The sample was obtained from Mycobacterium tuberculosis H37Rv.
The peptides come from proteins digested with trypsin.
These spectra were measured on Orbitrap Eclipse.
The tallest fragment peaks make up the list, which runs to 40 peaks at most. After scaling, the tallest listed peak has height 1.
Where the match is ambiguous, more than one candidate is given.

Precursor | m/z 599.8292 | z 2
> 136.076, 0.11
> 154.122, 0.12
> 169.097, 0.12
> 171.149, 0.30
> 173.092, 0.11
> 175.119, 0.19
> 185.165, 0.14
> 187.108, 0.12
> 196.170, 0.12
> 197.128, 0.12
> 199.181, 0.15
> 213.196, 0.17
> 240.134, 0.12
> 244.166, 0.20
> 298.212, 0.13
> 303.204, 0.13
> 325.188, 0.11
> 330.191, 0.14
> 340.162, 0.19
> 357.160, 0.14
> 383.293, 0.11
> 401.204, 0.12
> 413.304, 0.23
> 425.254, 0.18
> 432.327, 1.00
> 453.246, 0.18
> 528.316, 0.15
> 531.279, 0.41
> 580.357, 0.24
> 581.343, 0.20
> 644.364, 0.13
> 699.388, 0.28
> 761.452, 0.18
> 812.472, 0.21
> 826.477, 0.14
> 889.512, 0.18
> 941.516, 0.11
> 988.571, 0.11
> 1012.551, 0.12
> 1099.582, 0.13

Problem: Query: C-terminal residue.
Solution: Lysine [K].

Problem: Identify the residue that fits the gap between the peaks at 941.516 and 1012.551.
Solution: A gap of 71.035 fits alanine (A), residue mass 71.037.

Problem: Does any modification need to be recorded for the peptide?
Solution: No, there is none to report.

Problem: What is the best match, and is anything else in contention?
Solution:
1. VSAELVPMGAPK, 99%

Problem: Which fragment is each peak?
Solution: 169.097 (b2-H2O), 187.108 (b2), 240.134 (b3-H2O), 244.166 (y2), 699.388 (y7), 812.472 (y8), 941.516 (y9), 1012.551 (y10), 1099.582 (y11)

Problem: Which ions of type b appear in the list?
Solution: b2.